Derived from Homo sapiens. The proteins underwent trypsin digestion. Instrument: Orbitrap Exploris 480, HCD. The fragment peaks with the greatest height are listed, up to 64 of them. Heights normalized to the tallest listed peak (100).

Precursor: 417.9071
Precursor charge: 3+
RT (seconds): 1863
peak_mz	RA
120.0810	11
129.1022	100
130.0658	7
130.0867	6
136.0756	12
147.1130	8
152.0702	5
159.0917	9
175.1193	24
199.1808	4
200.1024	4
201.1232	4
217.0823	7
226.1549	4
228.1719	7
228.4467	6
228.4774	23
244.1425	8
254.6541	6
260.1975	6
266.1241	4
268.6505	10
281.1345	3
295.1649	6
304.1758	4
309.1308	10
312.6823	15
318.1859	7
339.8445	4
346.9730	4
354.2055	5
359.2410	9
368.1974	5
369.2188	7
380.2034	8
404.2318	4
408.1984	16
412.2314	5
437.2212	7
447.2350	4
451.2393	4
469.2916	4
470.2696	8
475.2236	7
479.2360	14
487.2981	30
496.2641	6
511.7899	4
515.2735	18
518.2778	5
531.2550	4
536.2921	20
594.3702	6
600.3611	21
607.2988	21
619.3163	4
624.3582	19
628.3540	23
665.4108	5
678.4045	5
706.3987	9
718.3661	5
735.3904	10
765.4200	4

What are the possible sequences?
RATWLHQALR (0.99)

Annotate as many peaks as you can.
{"W immonium": 159.0917, "y1": 175.1193, "y5^2+": 312.6823, "y3": 359.2410, "y6^2+": 369.2188, "precursor-17^3+": 412.2314, "b7^2+": 447.2350, "y4-18": 469.2916, "y4-17": 470.2696, "y4": 487.2981, "b4": 515.2735, "a5": 600.3611, "y5": 624.3582, "b5": 628.3540, "b6": 765.4200}